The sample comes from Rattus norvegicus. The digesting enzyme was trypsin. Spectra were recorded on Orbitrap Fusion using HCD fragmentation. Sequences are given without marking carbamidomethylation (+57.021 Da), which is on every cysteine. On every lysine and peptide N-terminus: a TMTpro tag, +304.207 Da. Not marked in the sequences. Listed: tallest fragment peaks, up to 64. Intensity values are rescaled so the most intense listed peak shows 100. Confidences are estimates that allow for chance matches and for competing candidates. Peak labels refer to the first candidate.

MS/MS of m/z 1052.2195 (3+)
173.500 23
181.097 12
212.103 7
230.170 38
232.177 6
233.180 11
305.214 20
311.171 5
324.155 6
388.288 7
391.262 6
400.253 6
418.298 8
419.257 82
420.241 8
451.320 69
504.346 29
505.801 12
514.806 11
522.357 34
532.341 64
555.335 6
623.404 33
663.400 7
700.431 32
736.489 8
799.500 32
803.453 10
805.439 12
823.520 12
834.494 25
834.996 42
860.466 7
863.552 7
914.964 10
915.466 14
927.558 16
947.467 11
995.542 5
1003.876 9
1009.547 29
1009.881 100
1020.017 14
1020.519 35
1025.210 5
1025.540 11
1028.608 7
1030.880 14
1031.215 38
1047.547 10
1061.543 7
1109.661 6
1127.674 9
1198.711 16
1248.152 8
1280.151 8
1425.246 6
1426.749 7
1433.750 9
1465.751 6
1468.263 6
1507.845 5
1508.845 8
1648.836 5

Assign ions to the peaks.
y1 +K (451.32), y2 +A (522.36), y3 +T (623.40), y4 +I (736.49), y5 +S (823.52), b1 +N (419.26), b2 +L (532.34), b4 +PA (700.43), b5 +V (799.50), b6 +Q (927.56), b7 +T (1028.61), b8 +V (1127.67), b9 +A (1198.71), y13-CH4SO (1648.84), b8-H2O (1109.66), a1 (391.26), a2 (504.35), parent-CH4SO+++ (1030.88), whole tag (305.21), parent-CH4SO+++ M+1 (1031.22)

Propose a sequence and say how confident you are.
1) NLPAVQTVAPM(ox)PEDSAENM(ox)SITAK, probability 90%